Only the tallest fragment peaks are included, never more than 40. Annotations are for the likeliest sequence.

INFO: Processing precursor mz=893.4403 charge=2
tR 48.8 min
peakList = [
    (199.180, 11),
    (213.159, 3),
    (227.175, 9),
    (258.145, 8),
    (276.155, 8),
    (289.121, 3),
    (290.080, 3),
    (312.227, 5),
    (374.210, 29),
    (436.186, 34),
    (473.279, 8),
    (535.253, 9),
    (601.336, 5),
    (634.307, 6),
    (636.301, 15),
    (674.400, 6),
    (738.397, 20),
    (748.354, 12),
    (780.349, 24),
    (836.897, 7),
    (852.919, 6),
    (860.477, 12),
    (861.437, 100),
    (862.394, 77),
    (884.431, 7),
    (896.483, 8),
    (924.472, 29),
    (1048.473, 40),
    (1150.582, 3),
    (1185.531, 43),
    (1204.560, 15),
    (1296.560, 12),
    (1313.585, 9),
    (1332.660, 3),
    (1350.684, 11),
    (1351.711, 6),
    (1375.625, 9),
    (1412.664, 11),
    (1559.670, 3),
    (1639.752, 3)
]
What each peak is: a2 199.18, b2 227.18, y2-H2O 258.15, y2 276.16, internal C(cam)E 290.08, b3 374.21, y3 436.19, b4 473.28, y4 535.25, b5 601.34, y5 636.30, b6-CH4SO 674.40, b6 738.40, y12-CH4SO^2 748.35, y12^2 780.35, y13^2 836.90, b7-CH4SO 860.48, p-CH4SO^2 861.44, y7 862.39, p-H2O^2 884.43, a7 896.48, b7 924.47, y8 1048.47, b9 1150.58, y9 1185.53, y10-NH3 1296.56, y10 1313.59, b11-H2O 1332.66, b11 1350.68, y11 1412.66, b13 1639.75
Proposed peptide: LIM(ox)VQHWPETVC(cam)EK - 99%
Explained intensity: 91% | From protein: Ribonuclease T2 (RNASET2, O00584) | Organism: Homo sapiens | Neutral mass: 1784.866 Da

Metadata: The material is from Homo sapiens. The sample: material: exosomes (extracellular vesicles) from AML blasts; clinical group: acute myeloid leukemia; method: LC-MS/MS, Q Exactive. Enzyme: trypsin. Fragmentation used: HCD.